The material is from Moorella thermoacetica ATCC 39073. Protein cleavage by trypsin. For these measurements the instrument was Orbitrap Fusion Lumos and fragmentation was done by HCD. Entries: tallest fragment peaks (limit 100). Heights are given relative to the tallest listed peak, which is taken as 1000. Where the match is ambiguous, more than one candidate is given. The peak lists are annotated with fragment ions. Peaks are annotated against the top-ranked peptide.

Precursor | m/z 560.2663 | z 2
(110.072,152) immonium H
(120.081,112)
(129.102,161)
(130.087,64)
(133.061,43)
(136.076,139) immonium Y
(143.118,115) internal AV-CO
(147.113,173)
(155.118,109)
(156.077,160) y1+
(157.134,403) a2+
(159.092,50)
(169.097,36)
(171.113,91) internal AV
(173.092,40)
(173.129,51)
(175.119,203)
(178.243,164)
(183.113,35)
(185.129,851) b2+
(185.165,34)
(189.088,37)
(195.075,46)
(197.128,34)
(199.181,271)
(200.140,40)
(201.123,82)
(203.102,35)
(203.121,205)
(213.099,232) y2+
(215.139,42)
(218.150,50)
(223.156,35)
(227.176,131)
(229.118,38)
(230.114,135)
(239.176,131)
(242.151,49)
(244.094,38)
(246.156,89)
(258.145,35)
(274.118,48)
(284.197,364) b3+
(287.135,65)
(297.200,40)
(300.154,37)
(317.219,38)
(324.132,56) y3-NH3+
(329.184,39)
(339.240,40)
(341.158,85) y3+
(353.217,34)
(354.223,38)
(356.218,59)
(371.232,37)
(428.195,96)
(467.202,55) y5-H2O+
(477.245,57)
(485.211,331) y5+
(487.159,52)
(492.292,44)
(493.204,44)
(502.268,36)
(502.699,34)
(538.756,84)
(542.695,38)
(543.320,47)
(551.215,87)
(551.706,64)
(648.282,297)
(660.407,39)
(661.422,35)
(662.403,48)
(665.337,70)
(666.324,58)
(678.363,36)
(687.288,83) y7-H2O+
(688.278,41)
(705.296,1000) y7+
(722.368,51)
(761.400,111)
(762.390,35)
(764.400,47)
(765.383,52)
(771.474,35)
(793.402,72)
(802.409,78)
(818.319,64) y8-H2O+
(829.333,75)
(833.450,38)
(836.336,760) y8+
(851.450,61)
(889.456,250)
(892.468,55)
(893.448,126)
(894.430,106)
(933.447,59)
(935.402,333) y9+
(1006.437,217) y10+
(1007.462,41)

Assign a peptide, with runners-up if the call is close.
IAVMGYGSQGH
Est. probability: 0.99
Other possibilities: nothing close

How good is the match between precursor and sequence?
The m/z should be 560.2662 in theory, so the error is +0.2 ppm.

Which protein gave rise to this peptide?
Ketol-acid reductoisomerase (NADP(+)) (ilvC, Q2RIS6), residues 20 to 30 (other genes whose proteins hold it: 2).

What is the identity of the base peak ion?
The signal at m/z 705.296 is annotated y7+: the last 7 residues (GYGSQGH), charge 1+.